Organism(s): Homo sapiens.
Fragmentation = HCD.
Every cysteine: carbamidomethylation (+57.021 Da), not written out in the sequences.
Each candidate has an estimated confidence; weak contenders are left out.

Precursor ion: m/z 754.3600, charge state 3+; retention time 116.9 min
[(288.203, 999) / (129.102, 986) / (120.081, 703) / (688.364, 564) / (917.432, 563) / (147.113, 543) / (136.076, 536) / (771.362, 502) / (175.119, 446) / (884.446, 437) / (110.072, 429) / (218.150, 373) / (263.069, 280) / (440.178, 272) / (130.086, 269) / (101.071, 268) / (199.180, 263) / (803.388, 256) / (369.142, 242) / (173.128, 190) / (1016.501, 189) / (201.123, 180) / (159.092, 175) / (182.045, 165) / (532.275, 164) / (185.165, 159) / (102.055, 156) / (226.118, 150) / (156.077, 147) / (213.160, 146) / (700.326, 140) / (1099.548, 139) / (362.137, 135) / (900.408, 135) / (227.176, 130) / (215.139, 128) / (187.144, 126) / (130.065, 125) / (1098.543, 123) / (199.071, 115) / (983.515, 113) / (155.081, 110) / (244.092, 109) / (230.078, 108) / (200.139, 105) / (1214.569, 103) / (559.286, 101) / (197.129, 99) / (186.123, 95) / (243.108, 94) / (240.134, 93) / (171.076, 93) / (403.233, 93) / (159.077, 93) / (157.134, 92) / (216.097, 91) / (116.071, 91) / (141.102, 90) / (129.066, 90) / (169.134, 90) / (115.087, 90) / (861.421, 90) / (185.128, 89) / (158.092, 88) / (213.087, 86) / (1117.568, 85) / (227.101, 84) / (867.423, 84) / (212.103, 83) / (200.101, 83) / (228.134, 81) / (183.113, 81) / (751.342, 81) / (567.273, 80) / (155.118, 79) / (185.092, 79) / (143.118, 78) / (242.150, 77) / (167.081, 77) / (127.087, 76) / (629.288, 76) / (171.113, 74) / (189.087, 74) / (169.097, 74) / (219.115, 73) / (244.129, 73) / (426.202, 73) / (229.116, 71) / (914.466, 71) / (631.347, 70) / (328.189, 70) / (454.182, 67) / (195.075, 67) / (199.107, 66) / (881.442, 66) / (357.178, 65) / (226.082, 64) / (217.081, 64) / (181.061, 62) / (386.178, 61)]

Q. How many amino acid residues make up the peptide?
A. Residues: 20.

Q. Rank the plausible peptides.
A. KDQQEAALVDM(+15.99)VNDGVEDLR
Est. probability: 99%

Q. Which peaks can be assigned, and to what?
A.
175.119  y1 +R
288.203  y2 +L
403.233  y3 +D
532.275  y4 +E
688.364  y6 +GV
803.388  y7 +D
917.432  y8 +N
1016.501  y9 +V
244.129  b2 +KD
629.288  b5 +QQE
700.326  b6 +A
771.362  b7 +A
884.446  b8 +L
983.515  b9 +V
1098.543  b10 +D
158.092  y1-17
900.408  y8-17
1214.569  y11-64
226.118  b2-18
227.101  b2-17
867.423  b8-17
362.137  int(VDM(+15.99))
101.071  immonium Q
102.055  immonium E
1099.548  b10 iso1

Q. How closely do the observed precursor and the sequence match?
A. m/z (calc) = 754.3620; error = -2.6 ppm.

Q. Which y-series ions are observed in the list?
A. y1, y2, y3, y4, y6, y7, y8 and y9.

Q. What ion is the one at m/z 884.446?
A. The peak at m/z 884.446 belongs to b8, i.e. the first 8 residues (KDQQEAAL), charge 1+.

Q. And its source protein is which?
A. Glutathione S-transferase P (GSTP1, P09211), residues 82 to 101.